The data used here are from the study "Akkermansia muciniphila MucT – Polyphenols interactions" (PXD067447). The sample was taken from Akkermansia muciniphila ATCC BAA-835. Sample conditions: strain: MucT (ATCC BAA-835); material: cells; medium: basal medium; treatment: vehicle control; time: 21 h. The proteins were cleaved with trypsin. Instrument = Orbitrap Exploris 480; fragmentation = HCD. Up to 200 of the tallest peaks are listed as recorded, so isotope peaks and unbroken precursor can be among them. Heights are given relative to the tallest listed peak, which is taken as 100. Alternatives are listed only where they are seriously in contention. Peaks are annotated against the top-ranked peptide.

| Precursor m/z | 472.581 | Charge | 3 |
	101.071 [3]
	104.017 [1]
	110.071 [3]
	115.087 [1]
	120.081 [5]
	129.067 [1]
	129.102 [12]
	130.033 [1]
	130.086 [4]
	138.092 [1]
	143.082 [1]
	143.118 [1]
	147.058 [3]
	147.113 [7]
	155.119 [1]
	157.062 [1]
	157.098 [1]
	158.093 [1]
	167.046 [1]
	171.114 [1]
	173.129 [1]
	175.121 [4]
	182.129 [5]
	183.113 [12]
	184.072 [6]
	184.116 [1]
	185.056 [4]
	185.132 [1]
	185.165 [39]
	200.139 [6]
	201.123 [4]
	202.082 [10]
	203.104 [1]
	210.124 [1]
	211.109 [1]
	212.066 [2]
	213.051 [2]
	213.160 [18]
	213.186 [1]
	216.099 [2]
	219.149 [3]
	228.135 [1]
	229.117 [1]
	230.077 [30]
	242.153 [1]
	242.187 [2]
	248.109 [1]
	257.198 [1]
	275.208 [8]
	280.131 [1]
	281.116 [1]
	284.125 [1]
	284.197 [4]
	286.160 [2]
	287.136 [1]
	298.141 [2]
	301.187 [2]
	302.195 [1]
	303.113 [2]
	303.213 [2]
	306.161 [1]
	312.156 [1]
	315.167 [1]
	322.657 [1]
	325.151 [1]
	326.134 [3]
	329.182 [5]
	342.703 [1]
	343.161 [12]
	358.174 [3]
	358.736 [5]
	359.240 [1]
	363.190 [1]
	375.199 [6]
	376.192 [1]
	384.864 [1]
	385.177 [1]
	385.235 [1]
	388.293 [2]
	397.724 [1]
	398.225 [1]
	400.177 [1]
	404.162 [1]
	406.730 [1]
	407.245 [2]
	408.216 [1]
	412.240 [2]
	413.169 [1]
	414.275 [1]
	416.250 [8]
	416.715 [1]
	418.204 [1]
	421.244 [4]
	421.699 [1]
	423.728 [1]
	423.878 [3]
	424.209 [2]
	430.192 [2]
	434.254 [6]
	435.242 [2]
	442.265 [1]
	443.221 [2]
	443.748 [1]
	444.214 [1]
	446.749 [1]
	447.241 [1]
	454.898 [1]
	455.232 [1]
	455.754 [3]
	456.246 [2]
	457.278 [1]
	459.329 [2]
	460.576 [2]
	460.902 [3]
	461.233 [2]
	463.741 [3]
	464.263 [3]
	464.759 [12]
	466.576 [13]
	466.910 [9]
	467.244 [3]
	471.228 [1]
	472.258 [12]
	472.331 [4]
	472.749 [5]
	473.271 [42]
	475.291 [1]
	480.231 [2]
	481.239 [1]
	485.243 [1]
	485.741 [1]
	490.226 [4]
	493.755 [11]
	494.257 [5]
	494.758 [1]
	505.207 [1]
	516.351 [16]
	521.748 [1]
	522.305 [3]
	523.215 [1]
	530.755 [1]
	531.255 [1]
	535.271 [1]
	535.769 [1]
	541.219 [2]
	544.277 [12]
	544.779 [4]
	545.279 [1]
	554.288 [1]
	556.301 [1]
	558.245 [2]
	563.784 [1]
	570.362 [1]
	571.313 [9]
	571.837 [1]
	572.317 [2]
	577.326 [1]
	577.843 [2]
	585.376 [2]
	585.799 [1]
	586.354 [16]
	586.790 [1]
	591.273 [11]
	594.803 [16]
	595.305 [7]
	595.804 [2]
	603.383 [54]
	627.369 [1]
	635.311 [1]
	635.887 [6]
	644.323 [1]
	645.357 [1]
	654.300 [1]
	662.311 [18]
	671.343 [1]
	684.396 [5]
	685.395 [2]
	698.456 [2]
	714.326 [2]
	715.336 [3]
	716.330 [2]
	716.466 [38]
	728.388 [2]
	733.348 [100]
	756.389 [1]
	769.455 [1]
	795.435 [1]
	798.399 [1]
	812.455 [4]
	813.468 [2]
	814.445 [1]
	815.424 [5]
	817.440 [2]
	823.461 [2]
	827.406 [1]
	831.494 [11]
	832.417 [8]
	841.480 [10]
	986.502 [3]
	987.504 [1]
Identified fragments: {"147.113": "y1 +K", "303.213": "y2 +R", "434.254": "y3 +M", "571.313": "y4 +H", "286.160": "y4^2", "684.396": "y5 +L", "342.703": "y5^2", "812.455": "y6 +Q", "406.730": "y6^2", "986.502": "y7 +C(+71.04)", "493.755": "y7^2", "544.277": "y8^2 +T", "363.190": "y8^3", "594.803": "y9^2 +T", "228.135": "b2 +QV", "329.182": "b3 +T", "635.311": "b10^2", "129.102": "y1-H2O", "130.086": "y1-NH3", "554.288": "y4-NH3", "795.435": "y6-NH3", "485.243": "y7-NH3^2", "535.271": "y8-H2O^2", "535.769": "y8-NH3^2", "585.799": "y9-H2O^2", "210.124": "b2-H2O", "211.109": "b2-NH3", "312.156": "b3-NH3", "714.326": "b6-H2O", "827.406": "b7-H2O", "101.071": "a1", "200.139": "a2", "301.187": "a3", "466.576": "prec-H2O^3", "110.071": "Imm-H", "466.910": "prec-H2O^3 M+1", "467.244": "prec-H2O^3 M+2", "485.741": "y7-NH3^2 M+1", "494.257": "y7^2 M+1", "494.758": "y7^2 M+2", "544.779": "y8^2 M+1", "545.279": "y8^2 M+2", "572.317": "y4 M+1", "595.305": "y9^2 M+1", "595.804": "y9^2 M+2", "685.395": "y5 M+1", "987.504": "y7 M+1"}
Sequence: QVTTC(+71.04)QLHMRK, very likely
PTMs: propionamide on C5
Bond coverage: 9 of 10
Protein: 4Fe-4S ferredoxin iron-sulfur binding domain protein (Amuc_0984, B2UQS8)
Protein positions: 84-94
Species: Akkermansia muciniphila
Residues the ladder does not order: Q1-V2